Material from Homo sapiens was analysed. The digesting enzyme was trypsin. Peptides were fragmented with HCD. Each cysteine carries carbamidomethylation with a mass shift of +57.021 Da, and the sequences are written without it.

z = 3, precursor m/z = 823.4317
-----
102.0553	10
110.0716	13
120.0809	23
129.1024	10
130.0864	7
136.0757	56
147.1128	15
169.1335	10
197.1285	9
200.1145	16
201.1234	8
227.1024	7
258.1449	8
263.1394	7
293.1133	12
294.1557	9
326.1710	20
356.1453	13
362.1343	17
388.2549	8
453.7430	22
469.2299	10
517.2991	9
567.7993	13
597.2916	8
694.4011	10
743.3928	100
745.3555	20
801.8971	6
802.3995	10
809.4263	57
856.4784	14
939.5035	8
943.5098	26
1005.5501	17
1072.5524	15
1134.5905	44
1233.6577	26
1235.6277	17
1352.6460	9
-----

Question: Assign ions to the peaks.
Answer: immonium E (102.0553), y1-H2O (129.1024), y1-NH3 (130.0864), immonium Y (136.0757), y1 (147.1128), int(PV-CO) (169.1335), int(PV) (197.1285), b1 (200.1145), int(SL) (201.1234), int(PE) (227.1024), y2-NH3 (258.1449), int(VY) (263.1394), int(YE) (293.1133), int(LDP) (326.1710), int(PEE) (356.1453), y3 (388.2549), b9++ (453.7430), int(LPEE) (469.2299), y4 (517.2991), b11++ (567.7993), int(PEELQ) (597.2916), b7 (694.4011), y6 (743.3928), b8 (809.4263), y7 (856.4784), y8 (943.5098), b10 (1005.5501), y9 (1072.5524), b11 (1134.5905), b12 (1233.6577)

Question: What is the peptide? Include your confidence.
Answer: {"(carb)-RLGPGGLDPVEVYESLPEELQK": 0.99}

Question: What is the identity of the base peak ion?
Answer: The peak at m/z 743.3928 belongs to y6, i.e. the last 6 residues (PEELQK), charge 1+.

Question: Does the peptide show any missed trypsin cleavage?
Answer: Yes; the enzyme missed 1, after R1.